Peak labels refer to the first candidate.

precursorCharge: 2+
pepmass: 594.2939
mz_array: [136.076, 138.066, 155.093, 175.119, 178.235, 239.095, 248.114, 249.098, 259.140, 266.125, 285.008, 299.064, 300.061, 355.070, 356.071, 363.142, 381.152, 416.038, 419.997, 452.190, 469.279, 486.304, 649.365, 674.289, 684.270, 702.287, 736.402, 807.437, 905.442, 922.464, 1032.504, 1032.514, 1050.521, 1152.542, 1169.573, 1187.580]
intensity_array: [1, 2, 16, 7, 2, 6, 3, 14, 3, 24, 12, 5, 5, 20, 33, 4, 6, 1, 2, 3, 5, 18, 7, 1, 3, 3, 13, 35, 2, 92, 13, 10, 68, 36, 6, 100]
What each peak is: 175.119 y1+, 486.304 y4+, 649.365 y5+, 736.402 y6+, 807.437 y7+, 922.464 y8+, 1050.521 y9+, 266.125 b2+, 381.152 b3+, 452.190 b4+, 702.287 b6+, 259.140 y2-NH3+, 469.279 y4-NH3+, 905.442 y8-NH3+, 1032.514 y9-H2O+, 248.114 b2-H2O+, 249.098 b2-NH3+, 363.142 b3-H2O+, 684.270 b6-H2O+, 674.289 a6+, 1187.580 p+, 136.076 immonium Y
Putative peptide: HQDASYPLTR 99%
PTMs: none; Calculated mass: 1186.5731 Da; Bonds covered: 7 of 9; Observed mass: 1186.573 Da

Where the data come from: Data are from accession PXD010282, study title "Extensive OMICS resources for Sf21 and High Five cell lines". Species listed for the study: Spodoptera frugiperda and Trichoplusia ni. Sample conditions: strain: High Five; material: cells; extract: tryptic peptides, high pH reversed-phase prefractionated; method: MaxQuant Andromeda peak list, HCD FTMS. Cleaved with trypsin. Fragment m/z values are singly charged equivalents where a charge could be assigned, and as recorded otherwise.